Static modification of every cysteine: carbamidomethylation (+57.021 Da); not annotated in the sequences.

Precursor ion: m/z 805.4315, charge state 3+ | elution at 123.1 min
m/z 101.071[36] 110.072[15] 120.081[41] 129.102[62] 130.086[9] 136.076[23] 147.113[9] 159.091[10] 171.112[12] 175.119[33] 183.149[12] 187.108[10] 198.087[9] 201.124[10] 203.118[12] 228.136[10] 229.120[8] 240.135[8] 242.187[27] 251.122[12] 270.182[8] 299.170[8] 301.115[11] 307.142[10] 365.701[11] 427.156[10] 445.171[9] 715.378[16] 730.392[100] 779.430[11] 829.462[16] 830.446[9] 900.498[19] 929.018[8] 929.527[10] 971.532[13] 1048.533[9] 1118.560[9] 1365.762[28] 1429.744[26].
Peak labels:
y1	175.119
y6	730.392
y6++	365.701
y7	829.462
y8	900.498
y9	971.532
y10	1118.560
y13	1429.744
y13++	715.378
y14++	779.430
y17++	929.018
b5	445.171
y13-CH4SO	1365.762
b5-H2O	427.156
QGD internal	301.115
Q immonium	101.071
y17++ isotope	929.527
Shortlist:
* GSQGDISVLKPTLM(+15.99)AAVPVIMDR (0.90)
Mods: oxidation on M14
Molecular formula: C104H180N28O33S2
Theoretical neutral mass: 2413.2709 Da
Precursor mass error: +0.7 ppm
Matched intensity: 52%
Protein match: long-chain-fatty-acid--CoA ligase (DPMN_141813, A0A9D4GAP9)
Precursor neutral mass: 2413.273 Da
Order not shown by the fragments: G1-D5, S7-L9, P11-L13, P18-D22

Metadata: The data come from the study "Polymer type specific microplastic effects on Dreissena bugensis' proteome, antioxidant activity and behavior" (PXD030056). The sample was taken from Dreissena rostriformis bugensis. Sample details: material: digestive gland. Enzyme used for proteolysis: trypsin. What were the spectra measured on? Q Exactive HF-X.